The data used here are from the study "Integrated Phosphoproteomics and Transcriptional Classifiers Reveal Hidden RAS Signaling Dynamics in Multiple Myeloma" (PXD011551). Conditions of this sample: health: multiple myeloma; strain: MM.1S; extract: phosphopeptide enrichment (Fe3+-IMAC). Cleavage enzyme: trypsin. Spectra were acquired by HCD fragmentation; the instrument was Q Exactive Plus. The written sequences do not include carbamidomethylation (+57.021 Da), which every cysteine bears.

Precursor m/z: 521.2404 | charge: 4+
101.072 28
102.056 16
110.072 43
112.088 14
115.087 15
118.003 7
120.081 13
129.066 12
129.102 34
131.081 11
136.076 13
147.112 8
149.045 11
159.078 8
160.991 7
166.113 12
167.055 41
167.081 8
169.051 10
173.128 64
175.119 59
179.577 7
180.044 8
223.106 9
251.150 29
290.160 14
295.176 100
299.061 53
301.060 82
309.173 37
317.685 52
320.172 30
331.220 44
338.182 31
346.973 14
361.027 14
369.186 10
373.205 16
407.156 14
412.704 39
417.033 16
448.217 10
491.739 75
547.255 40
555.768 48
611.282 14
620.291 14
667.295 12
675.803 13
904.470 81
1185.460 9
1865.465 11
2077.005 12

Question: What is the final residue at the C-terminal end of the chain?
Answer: Arginine, R.

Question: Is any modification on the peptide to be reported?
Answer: Yes, specifically phosphorylation on S5.

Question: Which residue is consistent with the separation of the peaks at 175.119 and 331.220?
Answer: A residue mass of 156.101, that of arginine (R), matches the observed gap of 156.101.

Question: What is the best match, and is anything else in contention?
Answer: {"SLHLS[+79.9663]PQEQSASYQDRR": 0.98}

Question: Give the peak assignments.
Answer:
101.072: Q immonium
102.056: E immonium
110.072: H immonium
112.088: R-NH3 immonium
131.081: int SA-CO
136.076: Y immonium
159.078: int SA
166.113: y2(2+)
173.128: a2
175.119: y1
251.150: int LH
309.173: b6-H3PO4(2+)
320.172: b3-H2O
331.220: y2
338.182: b3
369.186: y5(2+)
373.205: b7-H3PO4(2+)
407.156: int YQD
412.704: y6(2+)
491.739: y8(2+)
547.255: y9-NH3(2+)
555.768: y9(2+)
611.282: y10-H2O(2+)
620.291: y10(2+)
675.803: y11-NH3(2+)

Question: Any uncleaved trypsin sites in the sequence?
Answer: 1, on the C-terminal side of R16.

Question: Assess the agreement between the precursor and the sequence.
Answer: m/z calculated: 521.2405. Resulting error: -0.1 ppm.